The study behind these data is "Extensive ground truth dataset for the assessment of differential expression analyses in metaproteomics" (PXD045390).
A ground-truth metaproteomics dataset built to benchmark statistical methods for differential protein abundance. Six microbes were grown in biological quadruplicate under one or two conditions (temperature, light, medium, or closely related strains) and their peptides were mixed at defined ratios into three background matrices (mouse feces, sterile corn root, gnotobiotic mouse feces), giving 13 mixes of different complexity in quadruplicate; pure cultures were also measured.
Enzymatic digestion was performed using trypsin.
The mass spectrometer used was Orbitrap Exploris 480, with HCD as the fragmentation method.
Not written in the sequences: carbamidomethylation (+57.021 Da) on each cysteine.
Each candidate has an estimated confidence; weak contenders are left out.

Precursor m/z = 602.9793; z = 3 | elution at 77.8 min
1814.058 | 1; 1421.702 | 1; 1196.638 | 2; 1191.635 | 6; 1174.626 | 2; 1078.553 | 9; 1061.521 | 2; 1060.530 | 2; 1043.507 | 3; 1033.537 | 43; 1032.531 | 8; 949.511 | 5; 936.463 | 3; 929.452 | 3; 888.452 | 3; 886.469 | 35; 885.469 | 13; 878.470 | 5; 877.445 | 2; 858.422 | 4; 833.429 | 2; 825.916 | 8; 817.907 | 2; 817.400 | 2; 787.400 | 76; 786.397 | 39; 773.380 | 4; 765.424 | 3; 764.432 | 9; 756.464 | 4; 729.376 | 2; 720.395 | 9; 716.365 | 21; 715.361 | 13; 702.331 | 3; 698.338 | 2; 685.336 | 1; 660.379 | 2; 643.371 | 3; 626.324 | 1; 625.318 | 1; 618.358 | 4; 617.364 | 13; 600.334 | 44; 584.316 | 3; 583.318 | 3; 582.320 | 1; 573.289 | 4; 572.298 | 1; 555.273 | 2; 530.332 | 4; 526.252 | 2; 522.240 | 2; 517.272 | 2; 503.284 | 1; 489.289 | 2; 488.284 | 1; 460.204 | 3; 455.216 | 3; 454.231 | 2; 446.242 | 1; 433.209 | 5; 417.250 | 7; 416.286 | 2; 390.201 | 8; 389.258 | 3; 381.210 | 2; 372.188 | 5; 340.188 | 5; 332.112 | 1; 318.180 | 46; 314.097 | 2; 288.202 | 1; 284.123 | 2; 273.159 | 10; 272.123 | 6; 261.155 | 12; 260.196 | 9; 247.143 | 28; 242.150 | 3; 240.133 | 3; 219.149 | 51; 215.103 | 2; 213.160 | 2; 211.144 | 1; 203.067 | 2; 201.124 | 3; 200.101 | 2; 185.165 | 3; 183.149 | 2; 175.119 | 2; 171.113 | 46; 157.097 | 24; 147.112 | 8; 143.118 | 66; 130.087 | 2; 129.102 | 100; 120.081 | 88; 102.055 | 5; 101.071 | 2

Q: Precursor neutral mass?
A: With 1.00728 as the proton mass, (m/z − 1.00728) × 3 = 1805.916 Da.

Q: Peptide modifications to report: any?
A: No modifications to list.

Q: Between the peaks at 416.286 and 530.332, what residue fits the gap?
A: The spacing of 114.046 matches asparagine (N), whose residue mass is 114.043.

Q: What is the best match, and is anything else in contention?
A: {"GVDSEKIEANFSNGVLK": "very high, 99%"}

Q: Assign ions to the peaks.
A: 102.055 [Imm-E], 120.081 [Imm-F], 129.102 [a2], 130.087 [y1-NH3], 147.112 [y1], 157.097 [b2], 260.196 [y2], 272.123 [b3], 416.286 [y4], 460.204 [DSEK internal], 530.332 [y5], 600.334 [y6-NH3], 617.364 [y6], 729.376 [b7], 764.432 [y7], 817.400 [y15-NH3 2+], 817.907 [y15-NH3 2+ M+1], 825.916 [y15 2+], 858.422 [b8], 878.470 [y8], 929.452 [b9], 949.511 [y9], 1043.507 [b10], 1060.530 [y10-H2O], 1061.521 [y10-NH3], 1078.553 [y10], 1191.635 [y11]
Likely also present: AVFVADPIENK/2 at m/z 601.82, with 171.113 [b2], 261.155 [y2], 318.180 [b3], 417.250 [b4], 488.284 [b5], 503.284 [y4], 715.361 [y6], 786.397 [y7], 885.469 [y8], 1032.531 [y9]